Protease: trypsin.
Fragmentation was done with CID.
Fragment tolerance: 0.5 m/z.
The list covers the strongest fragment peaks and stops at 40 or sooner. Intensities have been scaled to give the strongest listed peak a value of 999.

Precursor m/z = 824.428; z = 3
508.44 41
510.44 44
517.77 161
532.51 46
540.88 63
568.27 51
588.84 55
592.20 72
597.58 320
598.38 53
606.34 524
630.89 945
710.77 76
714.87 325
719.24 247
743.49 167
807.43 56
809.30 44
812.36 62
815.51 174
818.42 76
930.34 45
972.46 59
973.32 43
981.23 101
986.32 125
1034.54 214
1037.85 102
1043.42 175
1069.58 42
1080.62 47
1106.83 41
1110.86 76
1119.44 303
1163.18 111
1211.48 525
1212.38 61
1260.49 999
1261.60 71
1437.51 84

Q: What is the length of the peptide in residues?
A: 22 residues.

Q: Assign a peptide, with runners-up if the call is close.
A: FLHTLENMGPAPEPNLTVLYSK 99%

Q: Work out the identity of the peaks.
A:
1260.49 y_11
630.89 y_11^2
1211.48 b_11
606.34 b_11^2
714.87 y_13^2
597.58 b_11-18^2 or b_11-17^2
1119.44 b_20^2
719.24 b_13^2
1034.54 y_9
1043.42 b_9
743.49 y_14^2
517.77 y_9^2
986.32 b_8
1163.18 b_21^2
1037.85 b_19^2 or y_19^2
981.23 b_18^2
1437.51 b_13
818.42 prec-18^3
592.20 y_5-17
1261.60 y_11 isotope
1212.38 b_11 isotope
972.46 b_18-18^2
930.34 y_17^2

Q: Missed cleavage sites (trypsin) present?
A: No, none.

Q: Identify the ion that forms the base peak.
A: At m/z 1260.49 the ion is y_11, which denotes the last 11 residues (PEPNLTVLYSK), charge 1+.

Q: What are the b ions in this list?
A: b8, b9, b11, b13, b18, b20 and b21.

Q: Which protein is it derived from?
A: Formate acetyltransferase (SAMN02745229_02783, A0A1M5ZWD1, Butyrivibrio fibrisolvens), residues 359 to 380.